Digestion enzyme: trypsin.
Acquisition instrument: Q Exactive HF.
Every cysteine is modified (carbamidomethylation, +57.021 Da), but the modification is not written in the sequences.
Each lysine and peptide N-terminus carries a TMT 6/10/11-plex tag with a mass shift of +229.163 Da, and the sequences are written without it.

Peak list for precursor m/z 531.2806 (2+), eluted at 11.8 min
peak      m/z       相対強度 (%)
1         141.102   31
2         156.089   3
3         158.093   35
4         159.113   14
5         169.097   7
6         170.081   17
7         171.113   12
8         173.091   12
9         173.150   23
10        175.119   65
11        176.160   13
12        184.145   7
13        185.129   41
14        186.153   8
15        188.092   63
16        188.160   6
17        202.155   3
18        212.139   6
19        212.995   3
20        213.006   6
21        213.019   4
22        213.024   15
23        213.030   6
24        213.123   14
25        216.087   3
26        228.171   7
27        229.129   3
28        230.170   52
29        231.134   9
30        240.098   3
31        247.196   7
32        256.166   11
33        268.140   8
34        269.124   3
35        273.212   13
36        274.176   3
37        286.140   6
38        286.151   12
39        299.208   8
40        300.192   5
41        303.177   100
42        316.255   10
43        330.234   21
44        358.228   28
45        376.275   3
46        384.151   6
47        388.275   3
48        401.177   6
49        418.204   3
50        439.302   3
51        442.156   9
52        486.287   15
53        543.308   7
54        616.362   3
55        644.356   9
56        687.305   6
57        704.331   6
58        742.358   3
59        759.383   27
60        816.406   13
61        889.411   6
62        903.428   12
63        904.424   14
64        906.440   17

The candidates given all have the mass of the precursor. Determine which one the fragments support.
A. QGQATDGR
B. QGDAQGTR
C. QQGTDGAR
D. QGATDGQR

C - QQGTDGAR.

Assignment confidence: 99%
Peaks accounted for: y1+ = 175.119; y3+ = 303.177; y4+ = 418.204; y7+ = 704.331; b1+ = 358.228; b2+ = 486.287; b3+ = 543.308; b4+ = 644.356; b5+ = 759.383; b6+ = 816.406; y1-NH3+ = 158.093; y2-NH3+ = 229.129; y3-NH3+ = 286.151; y4-NH3+ = 401.177; y7-NH3+ = 687.305; b5-NH3+ = 742.358; a1+ = 330.234; a4+ = 616.362; whole tag = 230.170